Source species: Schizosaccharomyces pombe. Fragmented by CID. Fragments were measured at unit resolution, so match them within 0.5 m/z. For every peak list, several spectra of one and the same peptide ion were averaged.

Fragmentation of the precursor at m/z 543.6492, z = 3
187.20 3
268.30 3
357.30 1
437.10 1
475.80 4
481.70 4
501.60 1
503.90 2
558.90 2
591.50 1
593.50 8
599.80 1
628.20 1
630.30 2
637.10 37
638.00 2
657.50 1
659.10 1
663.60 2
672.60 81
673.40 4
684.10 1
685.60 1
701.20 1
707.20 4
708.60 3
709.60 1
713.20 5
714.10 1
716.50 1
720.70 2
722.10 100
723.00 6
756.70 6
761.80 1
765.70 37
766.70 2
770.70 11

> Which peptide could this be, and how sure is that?
  VSVASVRSNVEQILK, confident

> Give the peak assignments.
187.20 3 none
268.30 3 b3-H2O
357.30 1 none
437.10 1 none
475.80 4 none
481.70 4 y13+++
501.60 1 none
503.90 2 none
558.90 2 none
591.50 1 none
593.50 8 y10++
599.80 1 none
628.20 1 none
630.30 2 y5
637.10 37 y11++
638.00 2 none
657.50 1 none
659.10 1 none
663.60 2 none
672.60 81 y12++
673.40 4 none
684.10 1 none
685.60 1 none
701.20 1 none
707.20 4 none
708.60 3 none
709.60 1 none
713.20 5 none
714.10 1 none
716.50 1 none
720.70 2 none
722.10 100 y13++
723.00 6 none
756.70 6 none
761.80 1 none
765.70 37 y14++
766.70 2 none
770.70 11 none

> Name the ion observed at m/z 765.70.
The peak at m/z 765.70 is the ion y14++, which here means the last 14 residues (SVASVRSNVEQILK), charge 2+.

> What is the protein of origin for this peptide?
Large ribosomal subunit protein uL1B (rpl101, O74836), residues 4 to 18.